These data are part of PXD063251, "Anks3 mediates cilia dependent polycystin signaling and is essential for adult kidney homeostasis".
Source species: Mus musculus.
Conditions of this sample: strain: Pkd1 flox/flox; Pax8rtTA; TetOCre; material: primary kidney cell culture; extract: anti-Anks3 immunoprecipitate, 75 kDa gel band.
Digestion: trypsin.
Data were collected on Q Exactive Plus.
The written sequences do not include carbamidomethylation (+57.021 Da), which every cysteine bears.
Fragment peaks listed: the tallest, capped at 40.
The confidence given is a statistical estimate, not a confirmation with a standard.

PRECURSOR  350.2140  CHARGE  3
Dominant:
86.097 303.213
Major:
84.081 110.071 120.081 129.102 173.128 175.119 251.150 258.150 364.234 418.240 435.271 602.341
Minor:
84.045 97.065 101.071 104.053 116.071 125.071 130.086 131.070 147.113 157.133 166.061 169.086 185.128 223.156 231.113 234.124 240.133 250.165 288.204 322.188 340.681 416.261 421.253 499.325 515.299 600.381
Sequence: LHLAVPN[Deamidated]KR, near certain
Mass error: +1.2 ppm; Matched intensity: 60%; Cleavages seen: 7 of 8; Protein: GTP-binding protein 4 (Gtpbp4, Q99ME9); Location: 360-368; Organism: Mus musculus; Order not fixed by the main ion series: L1-H2
Labelled peaks: 84.081 (immonium K-NH3), 86.097 (immonium L/I), 110.071 (immonium H), 157.133 (int LA-CO), 175.119 (y1), 185.128 (int LA), 223.156 (a2), 251.150 (b2), 258.150 (y4++), 303.213 (y2), 322.188 (int HLA), 364.234 (b3), 418.240 (y3), 421.253 (int HLAV), 435.271 (b4)